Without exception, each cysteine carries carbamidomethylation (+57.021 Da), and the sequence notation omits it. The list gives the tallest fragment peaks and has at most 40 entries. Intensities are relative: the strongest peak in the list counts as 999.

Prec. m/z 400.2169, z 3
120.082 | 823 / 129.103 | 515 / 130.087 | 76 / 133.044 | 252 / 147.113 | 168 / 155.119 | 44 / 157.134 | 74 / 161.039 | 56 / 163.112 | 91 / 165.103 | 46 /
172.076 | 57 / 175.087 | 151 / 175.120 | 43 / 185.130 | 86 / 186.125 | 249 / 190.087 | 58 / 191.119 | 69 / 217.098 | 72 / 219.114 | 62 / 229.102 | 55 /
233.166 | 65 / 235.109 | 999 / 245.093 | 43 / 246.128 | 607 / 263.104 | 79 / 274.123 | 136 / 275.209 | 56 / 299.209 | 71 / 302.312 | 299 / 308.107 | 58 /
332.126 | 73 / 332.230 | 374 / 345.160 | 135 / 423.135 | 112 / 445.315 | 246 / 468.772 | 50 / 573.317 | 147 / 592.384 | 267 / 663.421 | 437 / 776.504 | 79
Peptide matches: {"DFCLAFIGKK": "99%"}
Chemical formula: C56H87N13O14S
Error: +6.0 ppm
Bond coverage: 8 of 9
Protein: NACHT domain-containing protein (LOC100301263, G3N2C1)
Protein positions: 622-631
Organism: Bos taurus
Measured neutral mass: 1197.629 Da
Residues whose order the peaks leave open: D1-F2
Fragment annotation: y1 147.113, y2 275.209, y3 332.230, y4 445.315, y5 592.384, y6 663.421, y7 776.504, y8++ 468.772, b2 263.104, b3 423.135, y1-H2O 129.103, y1-NH3 130.087, b2-H2O 245.093, a2 235.109, internal LA-CO 157.134, internal LA 185.130, internal GK 186.125, internal AF-CO 191.119, internal AF 219.114, internal CL-CO 246.128, internal CL 274.123, internal IGK 299.209, internal FC 308.107, internal CLA 345.160, immonium F 120.082, immonium C(cam) 133.044

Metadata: Sample source (organism): Bos taurus. Sample details: material: in vitro matured oocytes (pool of 200). Peptides were produced with trypsin as the protease. Instrument = Q Exactive.